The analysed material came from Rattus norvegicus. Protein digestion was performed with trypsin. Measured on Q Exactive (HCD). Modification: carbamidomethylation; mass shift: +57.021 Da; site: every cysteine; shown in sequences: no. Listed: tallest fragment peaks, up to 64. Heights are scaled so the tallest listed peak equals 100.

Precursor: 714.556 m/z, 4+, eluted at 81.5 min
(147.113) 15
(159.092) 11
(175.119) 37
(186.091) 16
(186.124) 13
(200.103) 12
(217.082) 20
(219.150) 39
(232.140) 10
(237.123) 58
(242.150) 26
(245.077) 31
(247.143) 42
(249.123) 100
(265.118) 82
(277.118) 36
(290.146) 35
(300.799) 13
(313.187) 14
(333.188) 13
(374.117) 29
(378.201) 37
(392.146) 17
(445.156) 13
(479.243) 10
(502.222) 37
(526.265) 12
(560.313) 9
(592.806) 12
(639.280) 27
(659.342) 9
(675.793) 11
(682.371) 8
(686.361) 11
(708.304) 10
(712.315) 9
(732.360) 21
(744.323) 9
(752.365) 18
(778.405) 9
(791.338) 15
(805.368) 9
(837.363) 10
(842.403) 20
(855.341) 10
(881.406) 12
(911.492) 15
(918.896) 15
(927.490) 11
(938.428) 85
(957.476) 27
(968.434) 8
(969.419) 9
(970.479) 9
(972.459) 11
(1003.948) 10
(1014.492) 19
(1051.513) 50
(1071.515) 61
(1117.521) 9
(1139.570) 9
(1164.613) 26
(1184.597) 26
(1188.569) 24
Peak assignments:
- y1 +R, 175.119
- y6, 708.304
- y7 +M(+15.99), 855.341
- y12^2, 675.793
- y13^2 +H, 744.323
- y14^2 +W, 837.363
- y15^2 +Y, 918.896
- y17^2 +AV, 1003.948
- y18^3 +Q, 712.315
- b2 +FE, 277.118
- b3 +D, 392.146
- y7-CH4SO, 791.338
- y14-CH4SO^2, 805.368
- a2, 249.123
- internal EDE, 374.117
- internal DEEA, 445.156
- imm W, 159.092
Putative IDs: {"FEDEEAQAVYWHSSAHIM(+15.99)GEAM(+15.99)ER": "confident"}
Mods: oxidation on M18 and oxidation on M22
Formula: C122H175N33O43S2
Calculated monoisotopic mass: 2854.1963 Da
Matched intensity: 24%
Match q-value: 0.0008
Protein match: Threonine--tRNA ligase 1, cytoplasmic (Tars1, Q5XHY5)
Location: 116-139
Stretches of unproven order: F1-E2, E4-A6, A8-V9, S13-I17, G19-E23
Likely co-fragmented peptide: TYIIGELHPDDR, charge 2, m/z 714.86; its peaks: b2 265.118, y2 290.146, b3 378.201, y4 502.222, y6 752.365, b8 927.490, y8 938.428, y9 1051.513, b10 1139.570